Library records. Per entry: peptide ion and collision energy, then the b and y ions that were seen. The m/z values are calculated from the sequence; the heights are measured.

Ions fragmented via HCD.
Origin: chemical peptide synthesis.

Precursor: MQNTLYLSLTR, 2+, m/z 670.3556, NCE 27
> 175.119 6 "y1"
> 260.106 64 "b2"
> 276.167 7 "y2"
> 374.149 13 "b3"
> 389.251 6 "y3"
> 475.197 13 "b4"
> 476.283 28 "y4"
> 588.281 6 "b5"
> 589.367 37 "y5"
> 604.835 4 "y10 2+"
> 751.344 2 "b6"
> 752.430 82 "y6"
> 865.514 39 "y7"
> 966.562 31 "y8"
> 1080.605 100 "y9"
> 1208.663 5 "y10"

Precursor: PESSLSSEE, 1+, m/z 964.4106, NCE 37
> 148.060 5 "y1"
> 227.103 100 "b2"
> 277.103 5 "y2"
> 314.135 62 "b3"
> 364.135 5 "y3"
> 401.167 33 "b4"
> 451.167 3 "y4"
> 514.251 5 "b5"
> 601.283 2 "b6"

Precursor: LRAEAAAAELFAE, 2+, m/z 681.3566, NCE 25
> 148.060 25 "y1"
> 219.098 68 "y2"
> 270.192 1 "b2"
> 341.230 1 "b3"
> 342.195 2 "b7 2+"
> 366.166 34 "y3"
> 377.714 12 "b8 2+"
> 442.235 78 "b9 2+"
> 470.272 3 "b4"
> 479.250 9 "y4"
> 498.777 100 "b10 2+"
> 541.309 5 "b5"
> 572.311 48 "b11 2+"
> 607.830 13 "b12 2+"
> 612.346 9 "b6"
> 679.330 2 "y6"
> 683.383 15 "b7"
> 754.421 18 "b8"
> 883.463 82 "b9"
> 996.547 95 "b10"
> 1143.616 41 "b11"
> 1214.653 5 "b12"

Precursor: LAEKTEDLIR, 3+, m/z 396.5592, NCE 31
> 175.119 19 "y1"
> 185.128 7 "b2"
> 288.203 10 "y2"
> 401.287 27 "y3"
> 437.753 26 "y7 2+"
> 502.275 3 "y8 2+"
> 516.314 22 "y4"
> 537.793 14 "y9 2+"
> 645.357 33 "y5"
> 746.404 100 "y6"
> 787.383 2 "b7"
> 874.499 22 "y7"
> 1003.542 1 "y8"

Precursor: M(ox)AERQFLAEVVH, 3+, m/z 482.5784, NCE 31
> 156.077 100 "y1"
> 219.080 4 "b2"
> 255.145 27 "y2"
> 277.650 2 "y5 2+"
> 316.645 13 "b5 2+"
> 354.214 10 "y3"
> 390.179 7 "b6 2+"
> 446.721 2 "b7 2+"
> 482.239 3 "b8 2+"
> 483.256 18 "y4"
> 504.223 2 "b4"
> 549.806 3 "y9 2+"
> 554.293 39 "y5"
> 614.328 10 "y10 2+"
> 632.282 17 "b5"
> 649.846 9 "y11 2+"
> 667.377 9 "y6"
> 779.350 21 "b6"
> 814.446 1 "y7"
> 892.435 3 "b7"
> 963.472 1 "b8"
> 1092.514 2 "b9"

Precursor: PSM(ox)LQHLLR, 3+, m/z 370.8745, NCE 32
> 175.119 100 "y1"
> 185.092 11 "b2"
> 269.677 19 "y4 2+"
> 288.203 57 "y2"
> 332.127 15 "b3"
> 390.248 14 "y6 2+"
> 401.287 87 "y3"
> 507.282 9 "y8 2+"
> 538.346 94 "y4"
> 666.405 60 "y5"
> 779.489 47 "y6"

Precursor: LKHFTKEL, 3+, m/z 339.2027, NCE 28
> 132.102 38 "y1"
> 190.126 10 "b3 2+"
> 242.186 22 "b2"
> 261.145 4 "y2"
> 263.660 1 "b4 2+"
> 314.184 1 "b5 2+"
> 319.181 4 "y5 2+"
> 378.232 19 "b6 2+"
> 379.245 21 "b3"
> 387.711 69 "y6 2+"
> 389.239 29 "y3"
> 442.753 31 "b7 2+"
> 451.758 100 "y7 2+"
> 490.287 37 "y4"
> 526.314 6 "b4"
> 627.361 6 "b5"
> 637.356 31 "y5"
> 755.456 2 "b6"
> 774.414 25 "y6"

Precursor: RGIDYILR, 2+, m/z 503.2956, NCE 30
> 175.119 79 "y1"
> 214.130 1 "b2"
> 288.203 4 "y2"
> 327.214 2 "b3"
> 359.698 2 "b6 2+"
> 401.287 2 "y3"
> 442.241 97 "b4"
> 564.350 100 "y4"
> 605.304 29 "b5"
> 679.377 8 "y5"
> 718.388 45 "b6"
> 792.461 4 "y6"
> 831.472 39 "b7"
> 849.483 33 "y7"

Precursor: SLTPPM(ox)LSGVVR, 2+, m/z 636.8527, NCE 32
> 175.119 3 "y1"
> 201.123 15 "b2"
> 302.171 5 "b3"
> 430.277 1 "y4"
> 437.744 22 "y8 2+"
> 486.271 100 "y9 2+"
> 517.309 4 "y5"
> 536.795 4 "y10 2+"
> 630.393 3 "y6"
> 777.429 2 "y7"
> 874.482 13 "y8"
> 971.534 15 "y9"
> 1072.582 2 "y10"

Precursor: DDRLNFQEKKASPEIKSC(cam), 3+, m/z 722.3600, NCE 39
> 179.048 100 "y1"
> 231.061 7 "b2"
> 266.081 79 "y2"
> 307.648 3 "b5 2+"
> 367.181 6 "y6 2+"
> 381.182 6 "b6 2+"
> 387.162 24 "b3"
> 394.175 56 "y3"
> 500.246 11 "b4"
> 507.260 16 "y4"
> 573.781 2 "b9 2+"
> 614.289 43 "b5"
> 637.828 7 "b10 2+"
> 673.347 14 "b11 2+"
> 716.863 10 "b12 2+"
> 733.355 46 "y6"
> 761.358 24 "b6"
> 820.387 4 "y7"
> 829.910 6 "b14 2+"
> 886.452 4 "b15 2+"
> 889.416 31 "b7"
> 891.424 5 "y8"
> 1018.459 39 "b8"
> 1146.554 25 "b9"
> 1274.649 7 "b10"
> 1432.718 2 "b12"

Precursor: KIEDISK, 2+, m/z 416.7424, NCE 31
> 147.113 100 "y1"
> 234.145 78 "y2"
> 242.186 19 "b2"
> 347.229 33 "y3"
> 462.256 15 "y4"
> 486.256 19 "b4"
> 591.298 59 "y5"
> 599.340 7 "b5"
> 686.372 15 "b6"
> 704.383 85 "y6"

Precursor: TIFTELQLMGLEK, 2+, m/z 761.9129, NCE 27
> 147.113 15 "y1"
> 215.139 62 "b2"
> 276.155 13 "y2"
> 362.207 13 "b3"
> 446.261 29 "y4"
> 577.301 19 "y5"
> 581.313 4 "y10 2+"
> 592.298 5 "b5"
> 654.847 20 "y11 2+"
> 690.385 24 "y6"
> 818.444 29 "y7"
> 931.528 41 "y8"
> 946.524 7 "b8"
> 1060.571 30 "y9"
> 1161.618 50 "y10"
> 1308.687 100 "y11"

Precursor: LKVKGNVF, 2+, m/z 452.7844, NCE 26
> 166.086 56 "y1"
> 242.186 26 "b2"
> 265.155 8 "y2"
> 320.711 1 "b6 2+"
> 341.255 7 "b3"
> 370.245 44 "b7 2+"
> 396.242 27 "y7 2+"
> 436.219 1 "y4"
> 469.350 4 "b4"
> 564.314 11 "y5"
> 640.414 10 "b6"
> 663.382 100 "y6"
> 739.482 56 "b7"
> 791.477 15 "y7"